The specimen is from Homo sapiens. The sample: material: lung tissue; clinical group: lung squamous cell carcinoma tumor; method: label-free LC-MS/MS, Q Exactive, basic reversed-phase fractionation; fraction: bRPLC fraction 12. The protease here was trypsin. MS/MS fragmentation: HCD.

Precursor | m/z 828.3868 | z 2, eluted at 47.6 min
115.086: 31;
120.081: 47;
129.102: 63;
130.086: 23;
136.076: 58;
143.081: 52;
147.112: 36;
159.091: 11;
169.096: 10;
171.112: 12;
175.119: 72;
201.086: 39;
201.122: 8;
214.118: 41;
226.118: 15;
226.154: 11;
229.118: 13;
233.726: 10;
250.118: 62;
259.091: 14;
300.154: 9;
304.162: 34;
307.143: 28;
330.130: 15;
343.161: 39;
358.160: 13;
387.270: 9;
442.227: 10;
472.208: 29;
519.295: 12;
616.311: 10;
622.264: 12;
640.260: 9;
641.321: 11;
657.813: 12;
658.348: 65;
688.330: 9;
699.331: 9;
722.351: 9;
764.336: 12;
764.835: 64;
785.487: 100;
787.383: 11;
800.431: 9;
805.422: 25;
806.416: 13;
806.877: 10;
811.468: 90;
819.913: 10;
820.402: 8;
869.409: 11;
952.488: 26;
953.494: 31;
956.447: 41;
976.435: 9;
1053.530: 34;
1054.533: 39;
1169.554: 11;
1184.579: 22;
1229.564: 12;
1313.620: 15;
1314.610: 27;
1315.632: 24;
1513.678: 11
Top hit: (carb)-VAEEMTFFPKEER
Match probability: 99%
Formula: C73H110N18O24S; Calculated mass: 1654.7661 Da; Share of listed intensity explained: 38%; Cleavages seen: 10 of 12; Stretches of unproven order: P9-E11
Fragment assignments: 115.086: a1 | 120.081: immonium F | 143.081: b1 | 175.119: y1 | 214.118: b2 | 304.162: y2 | 330.130: internal-AEE | 343.161: b3 | 472.208: b4 | 641.321: y5-17 | 658.348: y5 | 805.422: y6 | 952.488: y7 | 953.494: y7 isotope | 1053.530: y8 | 1054.533: y8 isotope | 1184.579: y9 | 1313.620: y10